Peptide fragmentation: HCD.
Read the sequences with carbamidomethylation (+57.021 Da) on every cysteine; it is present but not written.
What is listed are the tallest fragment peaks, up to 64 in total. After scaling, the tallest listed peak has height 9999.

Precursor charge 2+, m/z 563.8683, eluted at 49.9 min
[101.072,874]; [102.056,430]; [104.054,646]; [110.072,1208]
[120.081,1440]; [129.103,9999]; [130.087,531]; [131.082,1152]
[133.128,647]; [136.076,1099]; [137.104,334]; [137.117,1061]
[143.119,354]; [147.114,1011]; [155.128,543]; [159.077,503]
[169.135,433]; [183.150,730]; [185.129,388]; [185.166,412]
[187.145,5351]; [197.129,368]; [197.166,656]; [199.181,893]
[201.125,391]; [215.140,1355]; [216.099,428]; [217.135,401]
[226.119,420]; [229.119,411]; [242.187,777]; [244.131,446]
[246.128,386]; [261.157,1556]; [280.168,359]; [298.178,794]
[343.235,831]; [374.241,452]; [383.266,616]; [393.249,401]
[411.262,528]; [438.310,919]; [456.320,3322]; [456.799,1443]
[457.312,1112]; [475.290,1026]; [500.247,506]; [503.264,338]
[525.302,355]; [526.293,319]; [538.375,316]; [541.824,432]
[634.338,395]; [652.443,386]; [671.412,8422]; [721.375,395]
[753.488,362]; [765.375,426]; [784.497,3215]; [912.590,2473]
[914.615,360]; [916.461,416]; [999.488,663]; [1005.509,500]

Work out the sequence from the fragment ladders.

Precursor at m/z 563.8683 and 2+, hence neutral mass 1125.722 Da.

y series read C-terminus first; origin at water plus a proton (19.018):
y1 147.114: +128.096 = K
y2 261.157: +114.043 = N
y3 374.241: +113.084 = L/I
y4 475.290: +101.049 = T
y6 671.412: +196.122 = a gap, perhaps P + V
y7 784.497: +113.085 = L/I
y8 912.590: +128.093 = K
Beyond the last y ion, up to the whole peptide (MH+): 214.14 = a gap, perhaps L/I + T

b ladder, starting at 1.007 for a proton, read from the N-terminus:
b2 215.140: +214.133 = a gap, perhaps L/I + T
b3 343.235: +128.095 = K
b4 456.320: +113.085 = L/I
b6 652.443: +196.123 = a gap, perhaps P + V
b7 753.488: +101.045 = T
From the last b ion to the whole peptide (MH+ - H2O): 355.23 = a gap, left open

Combined: [214.133 Da]KL[196.123 Da]TLNK. These steps give only the mass of each gap. I and L are not distinguished.

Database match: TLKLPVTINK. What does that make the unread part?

The gap of 214.133 is TL, calculated 214.132.
The gap of 196.123 is PV, calculated 196.121.
Whole peptide: calculated 1125.712 Da, measured 1125.722.

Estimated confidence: 99%
Ion assignments: 129.10 (y1-H2O), 130.09 (y1-NH3), 147.11 (y1), 187.15 (a2), 197.13 (b2-H2O), 201.13 (VT internal), 215.14 (b2), 242.19 (LK internal), 244.13 (y2-NH3), 261.16 (y2), 280.17 (PVT-H2O internal), 298.18 (PVT internal), 343.24 (b3), 374.24 (y3), 411.26 (LPVT internal), 438.31 (b4-H2O), 456.32 (b4), 456.80 (y8 2+), 475.29 (y4), 525.30 (PVTIN internal), 652.44 (b6), 671.41 (y6), 753.49 (b7), 784.50 (y7), 912.59 (y8)